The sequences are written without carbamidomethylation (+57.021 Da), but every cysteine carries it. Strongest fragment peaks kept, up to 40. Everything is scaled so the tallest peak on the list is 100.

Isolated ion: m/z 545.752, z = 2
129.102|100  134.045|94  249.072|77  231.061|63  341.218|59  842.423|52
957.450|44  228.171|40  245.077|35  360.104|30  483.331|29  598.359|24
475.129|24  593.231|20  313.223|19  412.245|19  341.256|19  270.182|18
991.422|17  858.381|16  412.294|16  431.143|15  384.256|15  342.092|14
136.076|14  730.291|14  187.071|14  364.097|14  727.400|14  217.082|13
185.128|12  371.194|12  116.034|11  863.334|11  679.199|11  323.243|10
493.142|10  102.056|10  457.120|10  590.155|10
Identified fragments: [(134.045, "y(1)+"), (249.072, "y(2)+"), (231.061, "y(2)-H2O+"), (842.423, "b(8)+"), (957.450, "b(9)+"), (228.171, "b(2)+"), (245.077, "internal DE"), (360.104, "internal DED"), (483.331, "b(5)+"), (598.359, "b(6)+"), (475.129, "y(4)-H2O+"), (313.223, "internal KLA"), (341.256, "b(3)+"), (991.422, "y(9)+"), (412.294, "b(4)+"), (431.143, "internal ADED"), (342.092, "internal DED-H2O"), (187.071, "internal AD"), (364.097, "y(3)+"), (727.400, "b(7)+"), (217.082, "internal DE-CO"), (185.128, "internal LA"), (371.194, "internal LAAD"), (116.034, "y(1)-H2O+"), (863.334, "y(8)+"), (679.199, "y(6)+"), (323.243, "b(3)-H2O+"), (493.142, "y(4)+"), (102.056, "imm E"), (590.155, "y(5)-H2O+")]
Peptide matches:
1) VKLAADEDDD (prob. 99%)
Modifications: none | Molecular formula: C44H71N11O21 | Calculated monoisotopic mass: 1089.4826 Da | Backbone bonds with an ion: 9 of 9 | Neutral mass: 1089.489 Da

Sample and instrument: Origin (species): Homo sapiens. Experimental condition: material: FFPE prostate tissue; extract: whole cell protein extract; method: super-SILAC spike-in, SAX fractionation, Q Exactive. Fragmented by HCD.